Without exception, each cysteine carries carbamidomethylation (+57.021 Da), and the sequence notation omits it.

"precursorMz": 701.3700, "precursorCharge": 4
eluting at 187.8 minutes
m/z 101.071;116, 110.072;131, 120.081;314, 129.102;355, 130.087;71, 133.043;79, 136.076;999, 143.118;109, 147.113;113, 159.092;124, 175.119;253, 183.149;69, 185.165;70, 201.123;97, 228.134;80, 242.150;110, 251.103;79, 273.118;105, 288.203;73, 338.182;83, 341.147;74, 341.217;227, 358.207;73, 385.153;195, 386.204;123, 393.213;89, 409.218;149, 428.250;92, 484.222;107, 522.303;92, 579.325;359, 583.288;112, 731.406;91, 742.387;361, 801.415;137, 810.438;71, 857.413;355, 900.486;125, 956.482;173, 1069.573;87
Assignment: ASNLLLNYKNPDQVYLVDYGLAYR [90%]
Chemical formula: C129H196N32O38; Explained intensity: 60%; Source protein: Serine/threonine-protein kinase VRK1 (VRK1, Q99986); Measured neutral mass: 2801.451 Da
Fragment matches: 175.119: y1+ | 338.182: y2+ | 409.218: y3+ | 522.303: y4+ | 579.325: y5+ | 742.387: y6+ | 857.413: y7+ | 956.482: y8+ | 1069.573: y9+ | 273.118: b3+ | 386.204: b4+ | 358.207: a4+ | 228.134: int(NL) | 242.150: int(GLA) | 341.147: int(PDQ) | 341.217: int(NLL) | 428.250: int(SNLL) | 101.071: Q immonium | 136.076: Y immonium

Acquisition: The analysed material came from Homo sapiens. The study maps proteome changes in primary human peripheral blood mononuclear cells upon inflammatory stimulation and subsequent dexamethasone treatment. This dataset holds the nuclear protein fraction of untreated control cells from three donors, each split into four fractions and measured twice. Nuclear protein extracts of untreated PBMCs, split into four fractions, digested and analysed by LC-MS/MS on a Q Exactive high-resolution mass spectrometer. Experimental condition: material: peripheral blood mononuclear cells; treatment: untreated control; extract: nuclear proteins; method: Q Exactive LC-MS/MS. The digestion used trypsin. MS2 fragmentation method: HCD.